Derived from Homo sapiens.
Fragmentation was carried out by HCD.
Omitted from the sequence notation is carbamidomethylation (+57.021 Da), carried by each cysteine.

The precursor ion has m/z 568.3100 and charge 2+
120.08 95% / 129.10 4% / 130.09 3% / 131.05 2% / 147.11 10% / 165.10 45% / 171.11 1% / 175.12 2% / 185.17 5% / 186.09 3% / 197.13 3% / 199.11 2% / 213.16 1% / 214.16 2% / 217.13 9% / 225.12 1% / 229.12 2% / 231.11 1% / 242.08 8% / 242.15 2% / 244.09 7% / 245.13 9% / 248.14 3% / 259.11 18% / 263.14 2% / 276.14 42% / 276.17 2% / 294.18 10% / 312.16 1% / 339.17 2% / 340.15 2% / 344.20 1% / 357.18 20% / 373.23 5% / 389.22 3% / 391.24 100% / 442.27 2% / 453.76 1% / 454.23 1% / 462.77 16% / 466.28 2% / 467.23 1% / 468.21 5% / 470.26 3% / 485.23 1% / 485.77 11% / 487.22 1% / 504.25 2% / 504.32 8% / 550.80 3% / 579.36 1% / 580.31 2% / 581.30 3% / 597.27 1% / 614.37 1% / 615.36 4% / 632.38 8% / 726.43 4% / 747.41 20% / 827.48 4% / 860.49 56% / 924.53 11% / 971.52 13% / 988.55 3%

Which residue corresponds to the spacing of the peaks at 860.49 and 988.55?
Gap: 128.06 | Match: glutamine (Q) | Residue mass: 128.06

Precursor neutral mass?
1134.605 Da, from (m/z − 1.00728) × 2.

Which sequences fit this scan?
FQLDQIPFK - 90%

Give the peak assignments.
120.08 imm F; 129.10 y1-H2O; 130.09 y1-NH3; 147.11 y1; 214.16 QL-CO internal; 217.13 PF-CO internal; 229.12 LD internal; 242.15 QL internal; 244.09 DQ internal; 245.13 PF internal; 248.14 a2; 259.11 b2-NH3; 276.14 b2; 294.18 y2; 357.18 QLD internal; 373.23 y3-H2O; 389.22 b3; 391.24 y3; 454.23 DQIP internal; 470.26 LDQI internal; 485.77 y8-H2O^2+; 487.22 b4-NH3; 504.25 b4; 504.32 y4; 632.38 y5; 747.41 y6; 860.49 y7; 971.52 y8-NH3; 988.55 y8

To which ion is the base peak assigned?
m/z 391.24: y3, the last 3 residues (PFK), charge 1+.

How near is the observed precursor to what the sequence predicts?
Computed m/z 568.3109, giving -1.7 ppm error.

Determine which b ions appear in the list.
b2, b3 and b4.